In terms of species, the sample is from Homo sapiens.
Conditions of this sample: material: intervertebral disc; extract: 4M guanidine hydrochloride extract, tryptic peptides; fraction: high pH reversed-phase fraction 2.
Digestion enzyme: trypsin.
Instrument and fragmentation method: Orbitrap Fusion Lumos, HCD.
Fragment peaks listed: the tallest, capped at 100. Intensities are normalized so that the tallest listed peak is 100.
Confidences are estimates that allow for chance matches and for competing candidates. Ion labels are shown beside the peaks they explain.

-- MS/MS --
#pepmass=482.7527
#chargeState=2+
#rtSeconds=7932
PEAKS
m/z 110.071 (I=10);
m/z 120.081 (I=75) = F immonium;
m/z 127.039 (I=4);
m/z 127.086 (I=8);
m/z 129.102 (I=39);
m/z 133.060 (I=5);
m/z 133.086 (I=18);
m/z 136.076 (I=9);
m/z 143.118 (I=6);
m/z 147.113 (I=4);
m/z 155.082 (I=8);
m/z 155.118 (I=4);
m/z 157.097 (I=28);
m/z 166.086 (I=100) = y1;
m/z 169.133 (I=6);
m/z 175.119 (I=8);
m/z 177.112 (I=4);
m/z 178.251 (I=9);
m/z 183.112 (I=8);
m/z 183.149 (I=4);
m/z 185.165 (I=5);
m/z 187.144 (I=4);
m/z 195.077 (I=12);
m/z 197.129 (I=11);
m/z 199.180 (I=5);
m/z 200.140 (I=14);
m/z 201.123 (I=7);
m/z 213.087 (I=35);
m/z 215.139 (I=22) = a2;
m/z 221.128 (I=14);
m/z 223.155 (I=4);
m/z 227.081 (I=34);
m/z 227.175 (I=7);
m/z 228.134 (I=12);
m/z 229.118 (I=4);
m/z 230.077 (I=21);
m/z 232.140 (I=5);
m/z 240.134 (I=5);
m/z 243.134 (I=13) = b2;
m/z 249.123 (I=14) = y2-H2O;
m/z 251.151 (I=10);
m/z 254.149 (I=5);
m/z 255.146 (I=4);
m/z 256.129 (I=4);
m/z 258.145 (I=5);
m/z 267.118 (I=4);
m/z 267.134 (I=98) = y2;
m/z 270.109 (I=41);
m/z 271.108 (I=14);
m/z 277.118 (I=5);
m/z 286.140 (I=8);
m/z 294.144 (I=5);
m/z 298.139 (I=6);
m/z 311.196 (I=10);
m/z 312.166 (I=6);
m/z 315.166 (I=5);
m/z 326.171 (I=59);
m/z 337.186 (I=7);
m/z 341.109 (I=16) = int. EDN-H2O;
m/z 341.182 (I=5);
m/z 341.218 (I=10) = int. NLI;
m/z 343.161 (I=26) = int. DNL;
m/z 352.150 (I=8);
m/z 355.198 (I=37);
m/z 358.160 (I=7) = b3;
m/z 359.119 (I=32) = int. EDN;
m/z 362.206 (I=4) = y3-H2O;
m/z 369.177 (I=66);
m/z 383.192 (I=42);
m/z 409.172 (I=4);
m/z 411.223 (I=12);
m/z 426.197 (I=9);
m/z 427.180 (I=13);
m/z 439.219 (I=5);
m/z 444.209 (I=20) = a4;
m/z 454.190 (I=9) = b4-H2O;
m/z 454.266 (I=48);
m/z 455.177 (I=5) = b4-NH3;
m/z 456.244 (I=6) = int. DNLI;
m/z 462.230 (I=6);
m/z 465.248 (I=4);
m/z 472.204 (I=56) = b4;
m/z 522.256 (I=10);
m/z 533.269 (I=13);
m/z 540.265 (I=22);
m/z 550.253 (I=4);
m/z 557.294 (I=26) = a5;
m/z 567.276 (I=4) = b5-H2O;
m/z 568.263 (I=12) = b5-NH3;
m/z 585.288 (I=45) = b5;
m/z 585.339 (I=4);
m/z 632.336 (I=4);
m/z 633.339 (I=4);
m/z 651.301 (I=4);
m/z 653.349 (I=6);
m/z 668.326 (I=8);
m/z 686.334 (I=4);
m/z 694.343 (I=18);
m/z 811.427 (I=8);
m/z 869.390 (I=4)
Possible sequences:
* IEDNLITF, 99%
PTMs: none
Cleavages seen: 6 of 7
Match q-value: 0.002